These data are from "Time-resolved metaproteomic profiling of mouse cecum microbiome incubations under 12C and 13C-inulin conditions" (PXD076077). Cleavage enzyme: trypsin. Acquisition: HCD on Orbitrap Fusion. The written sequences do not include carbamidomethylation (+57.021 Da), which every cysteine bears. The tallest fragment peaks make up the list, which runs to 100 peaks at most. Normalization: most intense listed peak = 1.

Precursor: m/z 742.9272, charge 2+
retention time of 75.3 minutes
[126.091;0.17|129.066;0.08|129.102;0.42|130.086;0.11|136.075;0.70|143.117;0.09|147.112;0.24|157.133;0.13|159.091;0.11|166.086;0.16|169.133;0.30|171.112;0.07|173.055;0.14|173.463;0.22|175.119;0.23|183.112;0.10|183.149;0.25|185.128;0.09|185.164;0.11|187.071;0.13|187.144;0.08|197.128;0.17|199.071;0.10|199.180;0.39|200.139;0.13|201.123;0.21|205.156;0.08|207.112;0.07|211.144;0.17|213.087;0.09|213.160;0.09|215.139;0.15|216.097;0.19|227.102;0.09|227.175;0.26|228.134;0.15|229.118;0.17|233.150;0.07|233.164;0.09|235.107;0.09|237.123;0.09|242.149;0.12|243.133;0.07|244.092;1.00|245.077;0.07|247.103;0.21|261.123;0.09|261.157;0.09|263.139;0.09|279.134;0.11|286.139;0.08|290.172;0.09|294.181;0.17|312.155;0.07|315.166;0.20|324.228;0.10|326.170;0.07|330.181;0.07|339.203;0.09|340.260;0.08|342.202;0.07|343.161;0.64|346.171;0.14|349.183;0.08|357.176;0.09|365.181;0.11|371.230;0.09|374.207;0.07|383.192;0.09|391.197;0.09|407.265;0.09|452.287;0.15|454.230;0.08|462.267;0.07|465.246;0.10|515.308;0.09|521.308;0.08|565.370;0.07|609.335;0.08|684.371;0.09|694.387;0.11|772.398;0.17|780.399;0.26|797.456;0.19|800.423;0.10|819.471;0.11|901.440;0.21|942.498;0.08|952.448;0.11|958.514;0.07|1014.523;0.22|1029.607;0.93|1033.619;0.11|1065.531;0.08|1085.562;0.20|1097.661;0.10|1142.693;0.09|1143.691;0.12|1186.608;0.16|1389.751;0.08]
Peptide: DGAVIPILQINGFK (confident)
Modifications: none; Molecular formula: C69H113N17O19; Calculated mass: 1483.8399 Da; Precursor mass error: -0.0 ppm; Bond coverage: 8 of 13; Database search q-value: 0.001; Stretches of unproven order: D1-G2, P6-I7, L8-I10, N11-G12
Fragment assignments:
147.112	y1
294.181	y2
465.246	y4
819.471	y7
1029.607	y9
515.308	y9²⁺
1142.693	y10
173.055	b2
244.092	b3
343.161	b4
129.102	y1-H2O
130.086	y1-NH3
216.097	a3
315.166	a4
228.134	GAV internal
324.228	IPI internal
452.287	PILQ internal
565.370	PILQI internal
1143.691	y10 13C